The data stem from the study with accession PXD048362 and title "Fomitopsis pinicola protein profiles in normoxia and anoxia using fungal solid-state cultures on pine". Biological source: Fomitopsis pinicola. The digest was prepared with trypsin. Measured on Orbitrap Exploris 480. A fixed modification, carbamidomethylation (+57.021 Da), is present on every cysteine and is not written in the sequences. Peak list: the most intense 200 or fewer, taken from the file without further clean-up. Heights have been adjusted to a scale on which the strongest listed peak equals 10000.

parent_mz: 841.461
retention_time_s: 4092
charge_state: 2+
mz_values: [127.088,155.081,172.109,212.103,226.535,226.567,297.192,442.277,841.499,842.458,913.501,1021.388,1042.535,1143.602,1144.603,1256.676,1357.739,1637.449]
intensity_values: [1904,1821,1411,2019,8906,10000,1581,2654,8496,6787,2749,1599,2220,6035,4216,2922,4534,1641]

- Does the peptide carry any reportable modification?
  Negative.

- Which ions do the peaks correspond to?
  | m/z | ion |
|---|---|
| 127.088 | a2 |
| 155.081 | b2 |
| 212.103 | b3 |
| 442.277 | y4 |
| 913.501 | y9 |
| 1042.535 | y10 |
| 1143.602 | y11 |
| 1144.603 | y11 iso1 |
| 1256.676 | y12 |
| 1357.739 | y13 |

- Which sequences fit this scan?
  GPGLTLTEATAVEPIGR - confident, 99%

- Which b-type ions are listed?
  b2 and b3.

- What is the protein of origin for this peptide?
  NADH:flavin oxidoreductase/NADH oxidase N-terminal domain-containing protein (FOMPIDRAFT_1165465, S8E0P9, Fomitopsis schrenkii), residues 87 to 103.